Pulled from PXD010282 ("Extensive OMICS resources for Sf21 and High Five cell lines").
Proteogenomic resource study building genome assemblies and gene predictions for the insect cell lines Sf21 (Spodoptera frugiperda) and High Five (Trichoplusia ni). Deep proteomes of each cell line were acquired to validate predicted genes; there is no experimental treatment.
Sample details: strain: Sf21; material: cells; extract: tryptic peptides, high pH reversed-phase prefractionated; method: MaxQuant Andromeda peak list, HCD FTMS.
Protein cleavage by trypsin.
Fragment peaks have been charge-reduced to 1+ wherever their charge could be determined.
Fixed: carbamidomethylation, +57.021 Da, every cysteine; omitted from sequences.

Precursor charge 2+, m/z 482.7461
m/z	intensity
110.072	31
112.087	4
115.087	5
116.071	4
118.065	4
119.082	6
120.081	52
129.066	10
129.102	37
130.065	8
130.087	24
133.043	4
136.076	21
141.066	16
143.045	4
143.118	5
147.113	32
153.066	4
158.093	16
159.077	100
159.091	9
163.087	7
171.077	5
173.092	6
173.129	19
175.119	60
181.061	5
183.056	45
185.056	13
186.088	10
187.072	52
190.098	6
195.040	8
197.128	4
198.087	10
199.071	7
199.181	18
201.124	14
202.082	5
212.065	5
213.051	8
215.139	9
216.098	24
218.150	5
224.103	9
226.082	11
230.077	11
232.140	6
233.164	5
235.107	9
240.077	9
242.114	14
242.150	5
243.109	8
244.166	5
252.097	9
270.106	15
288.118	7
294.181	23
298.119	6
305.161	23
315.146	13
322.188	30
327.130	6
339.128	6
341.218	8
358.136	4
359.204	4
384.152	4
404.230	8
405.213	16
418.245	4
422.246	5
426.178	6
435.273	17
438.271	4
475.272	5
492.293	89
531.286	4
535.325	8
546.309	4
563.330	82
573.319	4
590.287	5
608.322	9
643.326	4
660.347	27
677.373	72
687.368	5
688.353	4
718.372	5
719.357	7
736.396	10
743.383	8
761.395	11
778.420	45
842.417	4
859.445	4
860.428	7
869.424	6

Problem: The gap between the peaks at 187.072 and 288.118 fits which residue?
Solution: The gap amounts to 101.046; the matching residue is threonine (T) at residue mass 101.048.

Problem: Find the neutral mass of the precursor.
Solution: 963.478 Da [(m/z − 1.00728) × 2].

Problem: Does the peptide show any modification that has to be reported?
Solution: No, there is none to report.

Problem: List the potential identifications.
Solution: DATNAGLFR
Confidence: very high

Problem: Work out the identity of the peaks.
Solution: [(112.087, "immonium R-17"), (120.081, "immonium F"), (129.066, "int(AG)"), (158.093, "y1-17"), (159.077, "a2"), (173.092, "int(AT)"), (175.119, "y1"), (186.088, "int(NA)"), (187.072, "b2"), (198.087, "int(TN-18)"), (216.098, "int(TN)"), (242.150, "int(AGL)"), (243.109, "int(NAG)"), (270.106, "b3-18"), (288.118, "b3"), (305.161, "y2-17"), (322.188, "y2"), (384.152, "b4-18"), (418.245, "y3-17"), (435.273, "y3"), (492.293, "y4"), (546.309, "y5-17"), (563.330, "y5"), (660.347, "y6-17"), (677.373, "y6"), (761.395, "y7-17"), (778.420, "y7")]

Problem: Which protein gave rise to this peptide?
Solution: Trifunctional enzyme subunit alpha, mitochondrial (SFRICE_012234, A0A2H1WAM2, Spodoptera frugiperda), residues 825 to 833; number of other genes with the same peptide: 1.